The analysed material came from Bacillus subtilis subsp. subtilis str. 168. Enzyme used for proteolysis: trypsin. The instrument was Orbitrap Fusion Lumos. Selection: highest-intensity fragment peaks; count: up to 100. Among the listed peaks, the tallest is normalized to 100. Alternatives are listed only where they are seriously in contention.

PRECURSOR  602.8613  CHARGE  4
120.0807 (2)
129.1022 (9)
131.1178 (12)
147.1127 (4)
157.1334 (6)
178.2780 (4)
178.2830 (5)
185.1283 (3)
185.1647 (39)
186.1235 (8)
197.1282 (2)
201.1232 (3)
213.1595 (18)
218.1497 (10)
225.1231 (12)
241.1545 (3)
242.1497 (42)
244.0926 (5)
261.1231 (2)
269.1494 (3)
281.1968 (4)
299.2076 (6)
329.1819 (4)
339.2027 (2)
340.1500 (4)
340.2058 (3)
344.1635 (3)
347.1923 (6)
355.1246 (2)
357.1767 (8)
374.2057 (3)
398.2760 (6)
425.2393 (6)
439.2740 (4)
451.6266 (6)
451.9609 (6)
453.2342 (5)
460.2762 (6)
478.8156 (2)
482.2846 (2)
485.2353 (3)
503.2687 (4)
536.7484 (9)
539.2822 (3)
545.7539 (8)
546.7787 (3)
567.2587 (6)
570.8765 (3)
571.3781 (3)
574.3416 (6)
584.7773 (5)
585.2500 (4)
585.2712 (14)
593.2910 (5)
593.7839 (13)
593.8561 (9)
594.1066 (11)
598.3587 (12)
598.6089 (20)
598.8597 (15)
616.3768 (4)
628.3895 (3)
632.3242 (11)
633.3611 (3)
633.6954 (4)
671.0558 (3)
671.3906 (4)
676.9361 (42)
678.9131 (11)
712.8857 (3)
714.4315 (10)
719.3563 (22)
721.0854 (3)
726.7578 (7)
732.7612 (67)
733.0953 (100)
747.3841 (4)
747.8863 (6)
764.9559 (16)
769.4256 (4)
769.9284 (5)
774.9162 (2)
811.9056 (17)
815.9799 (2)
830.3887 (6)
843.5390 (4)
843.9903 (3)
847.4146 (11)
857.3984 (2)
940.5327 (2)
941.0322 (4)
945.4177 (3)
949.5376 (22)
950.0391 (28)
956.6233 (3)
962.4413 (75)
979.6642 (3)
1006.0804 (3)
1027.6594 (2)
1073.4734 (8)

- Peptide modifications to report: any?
  Negative.

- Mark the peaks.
  y21 3+ iso1 733.0953, y21 3+ 732.7612, a2 185.1647, y18 2+ iso1 950.0391, y18 2+ 949.5376, precursor-NH3 4+ 598.6089, b2 213.1595, y14 2+ 764.9559, precursor-NH3 4+ iso1 598.8597, b18 3+ 598.3587, y12 2+ 678.9131, y13 2+ 714.4315, b4 398.2760, int(GKL) 299.2076, y5 616.3768, y19 3+ iso1 671.3906, y18 3+ iso1 633.6954, int(VTQ) 329.1819, y7 843.5390, y18-NH3 2+ 941.0322, y11 2+ 628.3895, y16 2+ 843.9903, y18 3+ 633.3611, y19 2+ 1006.0804, y10 2+ iso1 571.3781, y8 956.6233, y10 2+ 570.8765, y19 3+ 671.0558, y18-H2O 2+ 940.5327, b10-H2O 2+ 482.2846, y9 1027.6594, y8 2+ 478.8156

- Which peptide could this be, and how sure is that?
  LVGKLPNGTTATDLALKVTQVLR - near certain

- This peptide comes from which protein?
  Aconitate hydratase A (citB, P09339), residues 261 to 283.

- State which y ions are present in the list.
  y5, y7, y8, y9, y10, y11, y12, y13, y14, y16, y18, y19 and y21.

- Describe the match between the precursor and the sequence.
  Error -0.1 ppm vs. calculated m/z 602.8613.